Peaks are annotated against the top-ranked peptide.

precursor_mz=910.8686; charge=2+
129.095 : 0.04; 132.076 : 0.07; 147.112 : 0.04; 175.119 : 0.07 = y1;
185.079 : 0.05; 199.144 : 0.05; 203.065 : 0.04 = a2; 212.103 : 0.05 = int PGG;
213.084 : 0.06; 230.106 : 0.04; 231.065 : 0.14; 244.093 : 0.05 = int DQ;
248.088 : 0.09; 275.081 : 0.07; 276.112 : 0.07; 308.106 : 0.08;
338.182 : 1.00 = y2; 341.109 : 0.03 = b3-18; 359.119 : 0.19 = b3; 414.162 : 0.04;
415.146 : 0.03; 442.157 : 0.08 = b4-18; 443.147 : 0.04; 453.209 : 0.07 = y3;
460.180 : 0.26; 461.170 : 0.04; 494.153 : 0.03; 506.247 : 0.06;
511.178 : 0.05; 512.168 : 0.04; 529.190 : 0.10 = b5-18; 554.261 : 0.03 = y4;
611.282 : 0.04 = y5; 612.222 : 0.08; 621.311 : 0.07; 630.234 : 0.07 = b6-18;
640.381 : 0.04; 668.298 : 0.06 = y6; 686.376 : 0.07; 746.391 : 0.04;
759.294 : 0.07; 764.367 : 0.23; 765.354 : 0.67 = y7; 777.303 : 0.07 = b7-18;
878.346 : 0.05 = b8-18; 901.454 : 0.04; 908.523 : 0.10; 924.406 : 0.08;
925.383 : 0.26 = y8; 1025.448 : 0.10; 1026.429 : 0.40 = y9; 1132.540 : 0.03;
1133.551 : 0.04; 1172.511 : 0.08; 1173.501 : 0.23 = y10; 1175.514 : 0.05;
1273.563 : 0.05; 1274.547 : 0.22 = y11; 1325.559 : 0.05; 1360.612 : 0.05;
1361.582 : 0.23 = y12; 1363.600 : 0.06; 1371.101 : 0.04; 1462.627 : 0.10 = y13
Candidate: DDQTSTFTC[+57.0215]PGGTN[+0.9840]YR
Conf.: highly likely, 90%
Modified residues: carbamidomethylation on C9 and deamidation on N14; Formula: C74H109N21O31S; Theoretical neutral mass: 1819.7319 Da; Intensity explained: 60%; Backbone bonds with an ion: 13 of 15; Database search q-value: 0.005; Neutral mass: 1819.723 Da

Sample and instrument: Derived from Musa AAB Group. Protein cleavage by trypsin. The spectra were recorded on Q Exactive.